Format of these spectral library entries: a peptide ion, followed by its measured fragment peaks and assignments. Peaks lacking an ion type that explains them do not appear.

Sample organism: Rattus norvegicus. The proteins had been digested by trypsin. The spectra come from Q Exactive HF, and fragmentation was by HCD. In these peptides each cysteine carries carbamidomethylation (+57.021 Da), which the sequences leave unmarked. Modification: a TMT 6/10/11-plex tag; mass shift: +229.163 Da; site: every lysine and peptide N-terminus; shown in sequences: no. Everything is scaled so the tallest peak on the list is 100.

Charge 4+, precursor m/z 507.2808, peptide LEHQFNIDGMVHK
101.07, 26.8 = Imm-Q
102.06, 10.1 = Imm-E
104.05, 16.1 = Imm-M
110.07, 78.0 = Imm-H
120.08, 20.6 = Imm-F
230.17, 33.7 = intact tag
257.17, 54.7 = y2(2+)
262.12, 9.1 = int(FN)
305.18, 13.4 = b3(2+)
306.71, 8.4 = y3(2+)
343.25, 10.4 = b1
369.21, 40.9 = b4(2+)
376.28, 100.0 = y1
400.74, 17.7 = y5(2+)
442.75, 8.2 = b5(2+)
444.30, 6.6 = a2
458.25, 10.2 = y6(2+)
472.30, 49.8 = b2
499.77, 25.3 = b6(2+)
513.34, 67.3 = y2
514.79, 7.5 = y7(2+)
556.31, 6.7 = b7(2+)
571.81, 7.0 = y8(2+)
581.36, 10.0 = a3
609.36, 43.1 = b3
612.41, 17.2 = y3
613.82, 8.4 = b8(2+)
633.82, 16.3 = b9-NH3(2+)
645.35, 11.0 = y9(2+)
737.41, 8.1 = b4
800.47, 7.9 = y5
915.49, 8.4 = y6
Chance of being right: 0.99

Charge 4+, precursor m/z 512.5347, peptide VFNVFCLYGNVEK
102.06, 10.2 = Imm-E
120.08, 100.0 = Imm-F
133.04, 15.1 = Imm-C(cam)
136.08, 37.5 = Imm-Y
201.12, 5.4 = int(VE-CO)
229.12, 4.2 = int(VE)
230.17, 21.0 = intact tag
244.16, 5.1 = y2-H2O(2+)
246.13, 20.1 = int(CL-CO)
274.12, 9.0 = int(CL)
308.11, 9.5 = int(FC)
329.24, 11.1 = b1
335.14, 5.7 = int(YGN)
376.28, 90.3 = y1
421.19, 5.2 = int(FCL)
476.31, 13.8 = b2
487.31, 13.5 = y2-H2O
505.32, 60.8 = y2
562.35, 6.7 = a3
590.35, 64.8 = b3
604.39, 12.1 = y3
661.42, 8.6 = a4
689.42, 39.0 = b4
718.43, 4.0 = y4
758.42, 3.8 = y5-NH3
775.46, 15.6 = y5
836.50, 15.2 = b5
921.49, 4.4 = y6-NH3
938.51, 8.6 = y6
996.52, 7.4 = b6
1109.59, 3.8 = b7
Chance of being right: 0.99

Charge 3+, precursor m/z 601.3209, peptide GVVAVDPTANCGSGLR
175.12, 14.5 = y1
230.17, 92.5 = intact tag
386.26, 17.9 = b2
485.33, 40.2 = b3
489.29, 19.7 = y5
556.37, 77.9 = b4
655.44, 29.4 = b5
746.33, 13.8 = y7-NH3
763.36, 45.6 = y7
770.46, 100.0 = b6
834.39, 40.7 = y8
935.44, 15.7 = y9
1032.49, 37.6 = y10
Chance of being right: 0.99

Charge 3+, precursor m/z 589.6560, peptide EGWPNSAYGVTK
102.06, 9.8 = Imm-E
136.08, 94.9 = Imm-Y
212.10, 23.9 = int(PN)
221.09, 8.2 = int(YG)
230.17, 54.3 = intact tag
281.12, 26.8 = int(PNS-H2O)
292.13, 8.2 = int(AYG)
299.14, 10.7 = int(PNS)
359.21, 5.9 = b1
376.28, 71.0 = y1
416.24, 12.7 = b2
477.32, 100.0 = y2
574.31, 16.1 = a3
576.40, 20.4 = y3
602.31, 88.5 = b3
633.42, 74.5 = y4
796.48, 34.8 = y5
813.41, 13.2 = b5
872.44, 6.2 = a6
882.43, 9.5 = b6-H2O
900.45, 12.4 = b6
954.46, 7.1 = b7-NH3
971.48, 28.4 = b7
1191.55, 6.3 = b9
Chance of being right: 0.99

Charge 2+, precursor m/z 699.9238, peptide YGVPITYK
136.08, 15.1 = Imm-Y
230.17, 100.0 = intact tag
376.28, 67.1 = y1
393.23, 17.8 = b1
450.26, 30.6 = b2
521.33, 30.0 = a3
539.34, 15.0 = y2
549.32, 70.3 = b3
640.39, 19.0 = y3
759.47, 8.9 = b5
850.53, 80.4 = y5
1006.62, 13.2 = y7
Chance of being right: 0.99